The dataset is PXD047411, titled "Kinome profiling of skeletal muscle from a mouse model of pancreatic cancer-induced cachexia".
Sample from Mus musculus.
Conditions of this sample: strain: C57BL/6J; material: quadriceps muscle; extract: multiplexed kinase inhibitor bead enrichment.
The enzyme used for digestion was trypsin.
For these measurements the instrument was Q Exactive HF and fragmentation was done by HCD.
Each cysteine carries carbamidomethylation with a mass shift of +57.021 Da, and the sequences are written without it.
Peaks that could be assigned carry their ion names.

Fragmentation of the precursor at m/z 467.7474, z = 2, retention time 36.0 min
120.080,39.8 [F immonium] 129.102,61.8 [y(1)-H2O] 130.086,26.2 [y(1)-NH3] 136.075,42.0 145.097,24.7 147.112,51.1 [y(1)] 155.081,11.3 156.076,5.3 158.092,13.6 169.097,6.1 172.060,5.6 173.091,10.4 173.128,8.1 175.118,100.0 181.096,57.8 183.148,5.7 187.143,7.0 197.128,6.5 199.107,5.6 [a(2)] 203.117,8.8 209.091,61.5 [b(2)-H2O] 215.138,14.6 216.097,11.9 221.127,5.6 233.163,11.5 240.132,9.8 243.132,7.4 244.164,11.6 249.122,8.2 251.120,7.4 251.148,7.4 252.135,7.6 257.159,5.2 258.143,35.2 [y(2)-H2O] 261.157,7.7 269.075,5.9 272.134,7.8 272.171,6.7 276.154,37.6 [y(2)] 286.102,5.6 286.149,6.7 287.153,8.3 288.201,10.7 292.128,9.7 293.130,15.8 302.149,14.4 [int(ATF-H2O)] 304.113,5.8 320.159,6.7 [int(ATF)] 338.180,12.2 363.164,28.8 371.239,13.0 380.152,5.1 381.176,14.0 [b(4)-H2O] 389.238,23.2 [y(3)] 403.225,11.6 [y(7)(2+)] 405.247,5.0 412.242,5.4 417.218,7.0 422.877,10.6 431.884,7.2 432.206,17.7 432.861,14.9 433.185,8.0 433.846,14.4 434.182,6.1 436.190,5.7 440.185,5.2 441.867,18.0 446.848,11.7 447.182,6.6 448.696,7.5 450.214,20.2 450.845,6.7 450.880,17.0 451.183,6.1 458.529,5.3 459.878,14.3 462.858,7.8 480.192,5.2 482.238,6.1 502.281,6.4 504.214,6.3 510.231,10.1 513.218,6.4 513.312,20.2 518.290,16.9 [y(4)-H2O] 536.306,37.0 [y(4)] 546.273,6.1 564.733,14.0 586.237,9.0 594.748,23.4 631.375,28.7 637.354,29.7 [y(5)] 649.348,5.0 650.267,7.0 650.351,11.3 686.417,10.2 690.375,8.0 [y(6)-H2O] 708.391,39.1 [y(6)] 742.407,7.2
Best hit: EPATFIEK (confidence 99%)
Modified residues: none
Elemental formula: C43H67N9O14
Precursor mass error: -0.5 ppm
Bond coverage: 7 of 7
Protein match: Titin (Ttn, A2ASS6)
Protein's organism: Mus musculus
Residues the ladder does not order: none